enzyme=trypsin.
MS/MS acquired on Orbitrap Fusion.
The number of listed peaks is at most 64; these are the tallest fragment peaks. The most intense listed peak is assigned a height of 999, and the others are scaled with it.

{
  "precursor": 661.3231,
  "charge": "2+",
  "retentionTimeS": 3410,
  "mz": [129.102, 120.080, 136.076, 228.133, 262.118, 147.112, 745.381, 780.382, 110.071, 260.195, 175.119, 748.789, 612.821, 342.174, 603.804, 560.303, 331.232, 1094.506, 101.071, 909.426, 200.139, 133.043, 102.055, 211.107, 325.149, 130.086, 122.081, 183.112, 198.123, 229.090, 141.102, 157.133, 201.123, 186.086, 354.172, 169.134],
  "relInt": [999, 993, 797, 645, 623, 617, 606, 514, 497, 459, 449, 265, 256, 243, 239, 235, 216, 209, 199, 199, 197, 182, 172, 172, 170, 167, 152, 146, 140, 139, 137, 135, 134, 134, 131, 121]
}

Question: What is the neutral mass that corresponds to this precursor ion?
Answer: Neutral mass: 1320.632 Da; formula: (m/z − 1.00728) × 2.

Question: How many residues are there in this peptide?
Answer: It has 13 residues.

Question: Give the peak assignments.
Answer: {"y1": 147.112, "y2": 260.195, "y3": 331.232, "y6": 560.303, "y8": 780.382, "y9": 909.426, "y11": 1094.506, "b2": 228.133, "b3": 342.174, "y1-18": 129.102, "y1-17": 130.086, "b2-17": 211.107, "b3-17": 325.149, "a2": 200.139, "internal NA": 186.086, "internal NN": 229.090, "Imm-E": 102.055, "Imm-Y": 136.076}

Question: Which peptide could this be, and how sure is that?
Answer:
1) LNNAEGYGGDALK	near certain